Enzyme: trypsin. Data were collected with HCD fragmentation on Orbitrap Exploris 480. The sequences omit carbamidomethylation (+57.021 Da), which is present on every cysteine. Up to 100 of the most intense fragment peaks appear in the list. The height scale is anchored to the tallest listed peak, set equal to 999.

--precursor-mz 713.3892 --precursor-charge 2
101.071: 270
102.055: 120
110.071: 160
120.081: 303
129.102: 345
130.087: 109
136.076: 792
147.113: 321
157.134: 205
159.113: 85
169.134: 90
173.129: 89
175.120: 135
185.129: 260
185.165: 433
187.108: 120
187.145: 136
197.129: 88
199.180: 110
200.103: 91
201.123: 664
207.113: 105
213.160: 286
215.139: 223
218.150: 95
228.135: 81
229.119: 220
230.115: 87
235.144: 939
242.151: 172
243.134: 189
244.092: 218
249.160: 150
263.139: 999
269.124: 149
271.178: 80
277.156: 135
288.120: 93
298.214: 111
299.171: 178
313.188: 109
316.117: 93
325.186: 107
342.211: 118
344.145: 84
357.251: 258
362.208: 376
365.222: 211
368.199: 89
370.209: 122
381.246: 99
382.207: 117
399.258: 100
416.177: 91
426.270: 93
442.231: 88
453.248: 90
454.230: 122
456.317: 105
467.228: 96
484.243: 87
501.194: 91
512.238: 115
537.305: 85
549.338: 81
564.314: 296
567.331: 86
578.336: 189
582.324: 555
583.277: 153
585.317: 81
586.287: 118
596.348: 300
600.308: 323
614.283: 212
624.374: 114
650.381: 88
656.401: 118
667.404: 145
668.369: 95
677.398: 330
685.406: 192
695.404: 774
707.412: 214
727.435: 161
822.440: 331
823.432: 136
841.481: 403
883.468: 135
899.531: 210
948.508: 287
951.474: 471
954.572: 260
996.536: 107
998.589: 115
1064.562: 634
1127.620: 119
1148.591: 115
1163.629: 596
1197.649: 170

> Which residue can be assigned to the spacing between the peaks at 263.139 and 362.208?
The step is 99.069; valine (V) has residue mass 99.068 and matches it.

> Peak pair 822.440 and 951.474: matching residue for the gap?
The interval measures 129.034 and matches glutamate (E), residue mass 129.043.

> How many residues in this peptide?
It contains 13 residues.

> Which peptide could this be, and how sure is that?
1) YVVLEDGTAIFAK [90%]

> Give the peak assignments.
y1 147.113
y2 218.150
y3 365.222
y5 549.338
y6 650.381
y7 707.412
y8 822.440
y9 951.474
y10 1064.562
y11 1163.629
y11²⁺ 582.324
b2 263.139
b3 362.208
y1-H2O 129.102
y1-NH3 130.087
y2-NH3 201.123
a2 235.144
int. GTA 230.115
immonium E 102.055
immonium F 120.081
immonium Y 136.076
Probably mixed in: DIDQLNAGLEPLK/2 at m/z 713.38, with b2 229.119, b3 344.145, y3 357.251, y6 656.401, y7 727.435, y8 841.481, y11 1197.649